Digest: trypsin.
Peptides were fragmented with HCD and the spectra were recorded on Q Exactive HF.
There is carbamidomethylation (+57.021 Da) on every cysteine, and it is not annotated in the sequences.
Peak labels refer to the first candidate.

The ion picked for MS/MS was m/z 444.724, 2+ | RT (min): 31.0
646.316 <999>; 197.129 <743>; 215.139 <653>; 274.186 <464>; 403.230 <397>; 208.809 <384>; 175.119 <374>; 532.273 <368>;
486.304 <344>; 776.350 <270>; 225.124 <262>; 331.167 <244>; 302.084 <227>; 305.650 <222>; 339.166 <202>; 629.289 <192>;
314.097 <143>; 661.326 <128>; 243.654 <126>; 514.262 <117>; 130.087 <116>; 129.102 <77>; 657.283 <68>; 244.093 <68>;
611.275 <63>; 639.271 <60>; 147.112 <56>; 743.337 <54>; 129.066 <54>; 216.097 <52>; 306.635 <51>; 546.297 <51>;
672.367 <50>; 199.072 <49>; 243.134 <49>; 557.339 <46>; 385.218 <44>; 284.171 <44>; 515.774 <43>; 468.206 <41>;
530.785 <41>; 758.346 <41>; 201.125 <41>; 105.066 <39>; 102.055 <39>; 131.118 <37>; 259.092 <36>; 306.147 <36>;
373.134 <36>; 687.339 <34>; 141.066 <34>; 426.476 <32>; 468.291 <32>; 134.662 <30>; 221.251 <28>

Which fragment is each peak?
175.119: y(1) +R; 274.186: y(2) +V; 403.230: y(3) +E; 532.273: y(4) +E; 646.316: y(5) +N; 243.134: b(2) +EL; 385.218: y(3)-H2O; 514.262: y(4)-H2O; 629.289: y(5)-NH3; 225.124: b(2)-H2O; 339.166: b(3)-H2O; 468.206: b(4)-H2O; 102.055: a(1); 215.139: a(2); 216.097: NE-CO internal; 244.093: NE internal; 259.092: EE internal; 373.134: NEE internal

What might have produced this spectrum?
ELNEEVR [99%]

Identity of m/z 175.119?
The ion at m/z 175.119 is y(1), corresponding to the last residue (R), charge 1+.

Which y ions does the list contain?
y1, y2, y3, y4 and y5.

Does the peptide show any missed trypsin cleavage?
There are none.

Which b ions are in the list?
b2.